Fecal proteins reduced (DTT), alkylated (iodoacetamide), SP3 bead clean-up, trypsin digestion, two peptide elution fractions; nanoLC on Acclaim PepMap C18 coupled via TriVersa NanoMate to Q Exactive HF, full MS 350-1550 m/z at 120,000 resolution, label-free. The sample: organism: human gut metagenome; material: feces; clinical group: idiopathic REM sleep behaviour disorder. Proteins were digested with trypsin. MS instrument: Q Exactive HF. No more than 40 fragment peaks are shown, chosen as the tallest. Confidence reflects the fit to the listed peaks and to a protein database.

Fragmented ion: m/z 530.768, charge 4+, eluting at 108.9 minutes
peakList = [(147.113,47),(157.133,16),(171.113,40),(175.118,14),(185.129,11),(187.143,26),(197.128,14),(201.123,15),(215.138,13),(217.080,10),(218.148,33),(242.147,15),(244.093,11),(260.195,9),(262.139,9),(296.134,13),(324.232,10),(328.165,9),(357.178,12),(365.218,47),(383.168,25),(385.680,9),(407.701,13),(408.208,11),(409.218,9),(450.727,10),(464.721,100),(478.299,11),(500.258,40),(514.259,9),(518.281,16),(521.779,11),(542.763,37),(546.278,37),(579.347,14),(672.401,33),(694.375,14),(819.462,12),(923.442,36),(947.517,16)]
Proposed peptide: GTHIHPGNNVGIGGDDTLFAK, 99%
Modifications: none
Elemental formula: C92H142N28O30
Calculated mass: 2119.0447 Da
Share of listed intensity explained: 69%
Residues the ladder does not order: G1-H3, P6-N8, G13-D15
Fragment annotation: y1 = 147.113, int GI = 171.113, int TL-CO = 187.143, int TL-H2O = 197.128, y2-NH3 = 201.123, int TL = 215.138, int DT = 217.080, y2 = 218.148, b3 = 296.134, y3 = 365.218, int PGNN = 383.168, b8^2 = 407.701, b4 = 409.218, b9^2 = 464.721, y4 = 478.299, b10^2 = 514.259, a5 = 518.281, b11^2 = 542.763, b5 = 546.278, y5 = 579.347, y6 = 694.375, y9 = 923.442